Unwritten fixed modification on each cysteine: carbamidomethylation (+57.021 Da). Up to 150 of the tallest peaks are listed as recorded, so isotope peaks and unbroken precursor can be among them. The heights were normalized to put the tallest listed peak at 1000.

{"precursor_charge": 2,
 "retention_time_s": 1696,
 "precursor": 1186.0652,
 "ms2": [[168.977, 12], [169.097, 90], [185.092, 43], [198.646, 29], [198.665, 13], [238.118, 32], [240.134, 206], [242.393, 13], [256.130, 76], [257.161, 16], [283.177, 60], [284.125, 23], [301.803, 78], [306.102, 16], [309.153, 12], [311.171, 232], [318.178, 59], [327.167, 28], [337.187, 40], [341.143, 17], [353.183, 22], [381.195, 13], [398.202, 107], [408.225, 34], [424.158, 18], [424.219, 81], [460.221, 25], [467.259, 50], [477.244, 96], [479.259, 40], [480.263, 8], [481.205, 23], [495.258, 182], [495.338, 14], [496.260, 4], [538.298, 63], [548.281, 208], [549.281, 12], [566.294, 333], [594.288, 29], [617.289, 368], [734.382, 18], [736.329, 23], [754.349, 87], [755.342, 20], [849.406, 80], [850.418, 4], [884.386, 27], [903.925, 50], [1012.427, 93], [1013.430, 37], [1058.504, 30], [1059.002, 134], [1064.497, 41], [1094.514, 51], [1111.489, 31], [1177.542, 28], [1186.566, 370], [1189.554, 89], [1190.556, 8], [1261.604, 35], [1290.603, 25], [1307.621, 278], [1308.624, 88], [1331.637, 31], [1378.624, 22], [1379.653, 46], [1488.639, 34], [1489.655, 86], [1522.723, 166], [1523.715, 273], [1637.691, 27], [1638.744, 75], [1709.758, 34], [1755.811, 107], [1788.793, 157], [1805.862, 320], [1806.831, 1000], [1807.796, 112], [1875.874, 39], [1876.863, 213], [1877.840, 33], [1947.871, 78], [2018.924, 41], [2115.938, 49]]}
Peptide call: SPAPAAAPADGSAPVVEEHPSDGNK
Estimated confidence: 0.99
Calculated monoisotopic mass: 2370.1088 Da | Explained intensity: 60% | Bonds covered: 14 of 24 | Protein: Oxysterol-binding protein (SMACR_06422, A0A8S8ZH84) | Protein positions: 9-33 | Measured neutral mass: 2370.116 Da | Residues the ladder does not order: S1-P2, P8-A9, G11-A13, P14-V15, P20-D22, G23-K25
Annotated peaks:
| m/z | ion |
|---|---|
| 318.178 | y3 |
| 617.289 | y6 |
| 754.349 | y7 |
| 1012.427 | y9 |
| 1111.489 | y10 |
| 1307.621 | y12 |
| 1522.723 | y15 |
| 1805.862 | y18 |
| 1876.863 | y19 |
| 1947.871 | y20 |
| 2018.924 | y21 |
| 1058.504 | y22^2 |
| 185.092 | b2 |
| 256.130 | b3 |
| 353.183 | b4 |
| 424.219 | b5 |
| 495.258 | b6 |
| 566.294 | b7 |
| 734.382 | b9 |
| 849.406 | b10 |
| 1064.497 | b13 |
| 736.329 | y7-H2O |
| 1290.603 | y12-NH3 |
| 1788.793 | y18-NH3 |
| 238.118 | b3-H2O |
| 477.244 | b6-H2O |
| 548.281 | b7-H2O |
| 467.259 | a6 |
| 538.298 | a7 |
| 1177.542 | prec-NH3^2 |
| 169.097 | internal-PA |
| 240.134 | internal-APA |
| 284.125 | internal-PAD |
| 311.171 | internal-APAA |
| 337.187 | internal-PAPA |
| 341.143 | internal-PADG |
| 408.225 | internal-PAPAA |
| 479.259 | internal-PAPAAA |
| 480.263 | internal-PAPAAA+i |
| 496.260 | b6+i |
| 549.281 | b7-H2O+i |
| 1013.430 | y9+i |
| 1308.624 | y12+i |
| 1523.715 | y15+i |

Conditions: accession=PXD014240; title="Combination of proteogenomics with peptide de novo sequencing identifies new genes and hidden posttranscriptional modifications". Sample organism: Sordaria macrospora. Sample details: strain: R19027 (wild type); genotype: wild type; genome: PRJNA391581; material: mycelium; time: 7 days; medium: BMM liquid medium; method: trypsin digestion, pH 8. The proteins had been digested by trypsin.